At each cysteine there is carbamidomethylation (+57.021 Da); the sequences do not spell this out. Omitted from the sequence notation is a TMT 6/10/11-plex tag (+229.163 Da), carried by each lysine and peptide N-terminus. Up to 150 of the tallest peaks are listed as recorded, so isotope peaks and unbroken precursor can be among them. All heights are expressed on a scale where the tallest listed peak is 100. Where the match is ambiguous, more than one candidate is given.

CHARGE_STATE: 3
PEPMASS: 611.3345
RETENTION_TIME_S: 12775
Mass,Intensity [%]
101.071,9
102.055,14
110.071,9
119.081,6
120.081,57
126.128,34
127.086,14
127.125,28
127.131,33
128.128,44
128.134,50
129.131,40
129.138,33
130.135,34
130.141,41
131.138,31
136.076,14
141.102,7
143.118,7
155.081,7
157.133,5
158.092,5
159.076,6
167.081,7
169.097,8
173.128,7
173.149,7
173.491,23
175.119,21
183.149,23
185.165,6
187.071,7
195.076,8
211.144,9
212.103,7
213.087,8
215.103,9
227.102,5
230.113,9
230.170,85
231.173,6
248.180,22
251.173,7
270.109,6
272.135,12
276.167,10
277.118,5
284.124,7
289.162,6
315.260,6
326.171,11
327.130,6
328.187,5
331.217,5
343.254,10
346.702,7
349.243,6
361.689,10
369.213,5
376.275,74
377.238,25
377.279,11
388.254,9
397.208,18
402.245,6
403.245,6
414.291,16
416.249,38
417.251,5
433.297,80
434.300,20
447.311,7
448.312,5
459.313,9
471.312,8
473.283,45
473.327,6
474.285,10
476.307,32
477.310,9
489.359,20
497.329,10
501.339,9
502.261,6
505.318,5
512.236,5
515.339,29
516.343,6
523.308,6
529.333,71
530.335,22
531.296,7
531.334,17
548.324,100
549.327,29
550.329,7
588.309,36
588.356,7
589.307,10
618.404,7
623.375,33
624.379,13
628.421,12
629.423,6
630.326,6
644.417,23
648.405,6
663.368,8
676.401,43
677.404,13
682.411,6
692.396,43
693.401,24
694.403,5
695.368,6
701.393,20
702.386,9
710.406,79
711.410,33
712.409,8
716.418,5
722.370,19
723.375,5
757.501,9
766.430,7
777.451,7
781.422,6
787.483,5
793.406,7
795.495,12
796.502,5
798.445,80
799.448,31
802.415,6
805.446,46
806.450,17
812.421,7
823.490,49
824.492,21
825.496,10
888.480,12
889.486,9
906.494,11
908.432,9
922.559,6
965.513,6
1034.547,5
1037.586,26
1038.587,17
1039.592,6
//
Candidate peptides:
- WLFETQPLDAINR: secure
PTMs: only the fixed ones; Molecular formula: C82[13C]4H131N20[15N]O23; Theoretical neutral mass: 1830.9831 Da; Mass error: -0.8 ppm; Explained intensity: 45%; Stretches of unproven order: none
Fragment assignments: 230.170 = intact tag, 798.445 = y7+, 529.333 = b2+, 120.081 = imm. F, 128.134 = reporter ion, 805.446 = b4+, 473.283 = y4+, 128.128 = reporter ion, 676.401 = b3+, 130.141 = reporter ion, 129.131 = reporter ion, 416.249 = b1+, 588.309 = y5+, 126.128 = reporter ion, 130.135 = reporter ion, 127.131 = reporter ion, 129.138 = reporter ion, 799.448 = y7+ 13C, 131.138 = reporter ion, 127.125 = reporter ion, 530.335 = b2+ 13C, 175.119 = y1+, 701.393 = y6+, 397.208 = PLDA internal, 806.450 = b4+ 13C, 102.055 = imm. E, 677.404 = b3+ 13C, 272.135 = y2-NH3+, 888.480 = b5-H2O+, 326.171 = PLD internal, 906.494 = b5+, 474.285 = y4+ 13C, 101.071 = imm. Q, 388.254 = a1+, 501.339 = a2+, 889.486 = b5-H2O+ 13C, 777.451 = a4+, 231.173 = intact tag 13C, 289.162 = y2+, 781.422 = y7-NH3+, 402.245 = y3+, 648.405 = a3+, 1034.547 = b6+, 417.251 = b1+ 13C, 158.092 = y1-NH3+

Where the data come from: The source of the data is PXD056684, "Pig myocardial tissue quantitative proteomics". The analysed material came from Sus scrofa domesticus. The peptides come from proteins digested with trypsin. The mass spectrometer used was Orbitrap Fusion, with HCD as the fragmentation method.